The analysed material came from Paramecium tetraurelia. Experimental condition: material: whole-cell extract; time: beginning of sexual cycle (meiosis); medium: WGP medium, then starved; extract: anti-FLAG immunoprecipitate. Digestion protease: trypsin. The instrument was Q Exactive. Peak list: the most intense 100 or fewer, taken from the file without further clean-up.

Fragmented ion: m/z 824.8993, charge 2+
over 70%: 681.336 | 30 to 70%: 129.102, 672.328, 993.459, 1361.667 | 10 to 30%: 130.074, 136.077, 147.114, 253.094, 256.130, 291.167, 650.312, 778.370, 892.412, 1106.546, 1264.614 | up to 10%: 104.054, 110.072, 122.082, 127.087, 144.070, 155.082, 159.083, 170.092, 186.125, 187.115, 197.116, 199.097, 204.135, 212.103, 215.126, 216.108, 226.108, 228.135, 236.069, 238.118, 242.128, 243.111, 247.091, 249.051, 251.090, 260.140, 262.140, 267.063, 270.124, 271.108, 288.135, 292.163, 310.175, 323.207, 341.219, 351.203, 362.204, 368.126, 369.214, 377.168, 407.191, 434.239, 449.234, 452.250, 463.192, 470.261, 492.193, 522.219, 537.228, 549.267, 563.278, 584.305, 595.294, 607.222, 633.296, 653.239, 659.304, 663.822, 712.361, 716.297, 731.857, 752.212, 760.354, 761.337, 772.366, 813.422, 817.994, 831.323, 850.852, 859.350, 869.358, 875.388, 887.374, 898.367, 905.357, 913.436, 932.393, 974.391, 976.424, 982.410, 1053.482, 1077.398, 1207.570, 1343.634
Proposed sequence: WTPGTLTNQSNSASGK
Posterior probability: 0.99
PTMs: none; Monoisotopic mass: 1647.7853 Da; Share of listed intensity explained: 65%; Bonds covered: 14 of 15; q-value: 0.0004; Precursor neutral mass: 1647.784 Da
Marked peaks: 147.11 y1, 204.14 y2, 291.17 y3, 362.20 y4, 449.23 y5, 563.28 y6, 650.31 y7, 778.37 y8, 892.41 y9, 993.46 y10, 1106.55 y11, 1264.61 y13, 1361.67 y14, 681.34 y14++, 731.86 y15++, 288.14 b2, 129.10 y1-H2O, 186.13 y2-H2O, 760.35 y8-H2O, 761.34 y8-NH3, 875.39 y9-NH3, 976.42 y10-NH3, 595.29 y12-H2O++, 672.33 y14-H2O++, 270.12 b2-H2O, 260.14 a2, 127.09 internal PG-CO, 155.08 internal PG, 238.12 internal TPG-H2O, 243.11 internal NQ, 256.13 internal TPG, 369.21 internal PGTL, 470.26 internal PGTLT, 584.31 internal PGTLTN